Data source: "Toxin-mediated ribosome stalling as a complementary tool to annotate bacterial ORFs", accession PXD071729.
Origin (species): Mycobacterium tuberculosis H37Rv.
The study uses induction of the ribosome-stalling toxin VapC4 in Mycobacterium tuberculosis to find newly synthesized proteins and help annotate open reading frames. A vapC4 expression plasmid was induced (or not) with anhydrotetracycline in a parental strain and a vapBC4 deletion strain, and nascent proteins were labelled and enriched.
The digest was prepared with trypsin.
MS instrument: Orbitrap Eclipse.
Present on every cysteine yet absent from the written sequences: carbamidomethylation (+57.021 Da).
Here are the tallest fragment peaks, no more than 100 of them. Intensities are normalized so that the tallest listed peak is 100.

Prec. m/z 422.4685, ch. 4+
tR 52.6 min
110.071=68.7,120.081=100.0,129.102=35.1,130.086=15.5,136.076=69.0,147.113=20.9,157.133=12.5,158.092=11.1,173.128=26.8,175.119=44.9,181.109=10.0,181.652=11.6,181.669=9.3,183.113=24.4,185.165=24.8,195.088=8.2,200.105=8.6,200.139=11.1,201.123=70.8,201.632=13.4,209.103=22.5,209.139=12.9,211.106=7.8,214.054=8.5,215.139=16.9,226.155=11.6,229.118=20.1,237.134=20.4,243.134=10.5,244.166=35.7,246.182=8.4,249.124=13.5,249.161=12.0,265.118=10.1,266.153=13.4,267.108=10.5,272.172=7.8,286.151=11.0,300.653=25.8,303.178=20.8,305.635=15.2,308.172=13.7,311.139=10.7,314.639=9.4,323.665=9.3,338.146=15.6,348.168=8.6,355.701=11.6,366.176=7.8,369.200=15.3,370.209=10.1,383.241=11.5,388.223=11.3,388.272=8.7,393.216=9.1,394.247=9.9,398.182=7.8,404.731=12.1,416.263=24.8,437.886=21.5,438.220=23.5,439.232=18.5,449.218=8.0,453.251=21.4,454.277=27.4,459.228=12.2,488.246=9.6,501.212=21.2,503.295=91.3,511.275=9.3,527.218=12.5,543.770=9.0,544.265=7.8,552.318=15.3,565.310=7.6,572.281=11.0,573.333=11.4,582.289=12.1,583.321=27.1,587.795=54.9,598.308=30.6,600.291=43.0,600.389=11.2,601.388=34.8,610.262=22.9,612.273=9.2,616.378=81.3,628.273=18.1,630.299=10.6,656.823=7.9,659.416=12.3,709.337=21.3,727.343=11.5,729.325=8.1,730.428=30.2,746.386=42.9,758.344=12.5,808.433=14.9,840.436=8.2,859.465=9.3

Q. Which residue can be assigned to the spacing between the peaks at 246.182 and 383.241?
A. The two peaks differ by 137.059; this matches histidine (H), residue mass 137.059.

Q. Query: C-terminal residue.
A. Lysine, i.e. K.

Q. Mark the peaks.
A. Imm-H at 110.071 | y1-H2O at 129.102 | y1-NH3 at 130.086 | Imm-Y at 136.076 | y1 at 147.113 | y2 at 246.182 | b5-H2O++ at 305.635 | b5++ at 314.639 | y3 at 383.241 | y4 at 454.277 | b9-H2O++ at 543.770 | y5-H2O at 565.310 | y5 at 583.321 | b5-H2O at 610.262 | b5 at 628.273 | b6 at 729.325 | y6 at 746.386 | y7 at 859.465

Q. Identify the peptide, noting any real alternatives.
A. TPYHETVIYEAHVK
Probability: 99%
Likely also present: EVISIAGR (2+), giving y1 at 175.119 | b2 at 229.118 | y3 at 303.178 | y4 at 416.263 | y5 at 503.295 | y6 at 616.378